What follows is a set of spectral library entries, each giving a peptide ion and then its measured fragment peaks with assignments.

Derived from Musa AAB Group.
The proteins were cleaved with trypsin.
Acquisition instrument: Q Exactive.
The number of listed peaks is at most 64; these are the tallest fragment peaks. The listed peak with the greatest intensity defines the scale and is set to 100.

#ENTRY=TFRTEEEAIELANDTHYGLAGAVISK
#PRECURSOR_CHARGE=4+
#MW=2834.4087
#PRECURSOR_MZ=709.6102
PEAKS
201.11 10,
215.13 16,
216.10 4,
227.17 5,
233.16 5,
234.14 19 "y(2)+",
243.13 15,
258.14 10,
283.14 17,
286.14 46,
311.14 6,
331.12 6 "internal NDT",
347.23 16 "y(3)+",
350.14 9,
431.27 11,
448.22 13,
456.21 5,
482.72 15 "b(8)++",
561.32 15,
574.36 13 "y(6)+",
608.24 11,
638.42 6,
645.40 5 "y(7)+",
674.40 19,
723.37 6 "y(14)++",
758.89 22 "y(15)++",
764.36 14 "b(6)+",
773.47 10,
778.35 31,
796.37 14,
812.50 77,
814.48 5,
815.45 15 "y(16)++",
815.93 14,
837.43 14,
862.46 5,
865.41 6,
871.44 6 "y(17)-NH3++",
871.95 5,
874.51 13,
875.52 5,
877.43 6,
879.95 16 "y(17)++",
880.46 21 "y(17)++ M+1",
893.40 28 "b(7)+",
913.55 17,
963.93 5,
964.43 100 "b(8)+",
978.55 12 "y(10)+",
979.57 5,
989.54 12,
1000.58 31,
1019.98 5,
1049.54 5,
1077.53 16 "b(9)+",
1115.62 5 "y(11)+",
1131.61 13,
1160.58 20,
1161.56 5,
1188.56 5 "b(10)-H2O+",
1204.64 5,
1205.64 5,
1206.57 13 "b(10)+",
1207.57 18 "y(23)-NH3++"
END
ID confidence: near certain, 99%